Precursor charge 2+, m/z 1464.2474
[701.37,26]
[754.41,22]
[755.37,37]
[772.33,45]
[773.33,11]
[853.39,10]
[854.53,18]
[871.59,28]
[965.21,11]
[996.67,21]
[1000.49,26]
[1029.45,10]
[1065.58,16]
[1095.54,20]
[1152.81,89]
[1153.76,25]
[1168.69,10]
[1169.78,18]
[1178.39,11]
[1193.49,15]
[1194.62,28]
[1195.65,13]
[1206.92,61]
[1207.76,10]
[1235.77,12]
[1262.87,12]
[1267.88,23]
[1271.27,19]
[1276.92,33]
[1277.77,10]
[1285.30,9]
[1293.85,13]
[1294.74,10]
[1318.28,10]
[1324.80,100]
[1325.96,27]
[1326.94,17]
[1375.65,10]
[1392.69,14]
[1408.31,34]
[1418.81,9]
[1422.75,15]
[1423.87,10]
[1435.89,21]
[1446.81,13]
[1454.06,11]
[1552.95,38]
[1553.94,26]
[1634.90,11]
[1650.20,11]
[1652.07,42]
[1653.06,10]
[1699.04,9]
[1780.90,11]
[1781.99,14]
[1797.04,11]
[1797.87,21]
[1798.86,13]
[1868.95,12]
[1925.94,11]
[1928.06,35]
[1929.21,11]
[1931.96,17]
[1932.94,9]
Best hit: [Carbamidomethyl]-SLEEGQAVEFEVVEGDRGPQAANVVKL
Probability: 0.75
Not ruled out: SLE[Carbamidomethyl]EGQAVEFEVVEGDRGPQAANVVKL (prob. 0.10)
The fragments leave the site open.
Protein: Cold shock protein CspA (cspA, Q7A2R8) | Observed mass: 2926.480 Da
Marked peaks (top candidate):
1324.80  y13
1152.81  y11
1206.92  y23 2+
772.33  b7
1652.07  y16
1552.95  y15
755.37  b7-NH3
1928.06  y18
1276.92  b11
871.59  b8
1325.96  y13 iso1
1000.49  b9
701.37  b6
1553.94  y15 iso1
1153.76  y11 iso1
1267.88  y12
754.41  b7-H2O
1435.89  y14-H2O
996.67  y10
1271.27  y24 2+
854.53  b8-NH3
1931.96  b17
1781.99  y17 iso1
773.33  b7 iso1
1454.06  y14
1780.90  y17
1929.21  y18 iso1
1178.39  y22 2+
1634.90  y16-NH3
1029.45  y19 2+
1277.77  b11 iso1
1375.65  b12
1653.06  y16 iso1
853.39  b8-H2O
1932.94  b17 iso1

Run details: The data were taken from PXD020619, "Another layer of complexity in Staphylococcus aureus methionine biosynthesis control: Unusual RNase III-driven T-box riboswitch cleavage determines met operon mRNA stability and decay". In terms of species, the sample is from Staphylococcus aureus subsp. aureus str. Newman. Recorded for this sample: strain: Newman; material: cells; medium: chemically defined medium without methionine; treatment: methionine addition after methionine deprivation; dose: 10 mM methionine; time: 240 min after methionine addition; method: Orbitrap Elite, label-free. The protease used was trypsin. Note that fragmentation was by CID. Fragment masses are of low resolution, good to about 0.5 m/z.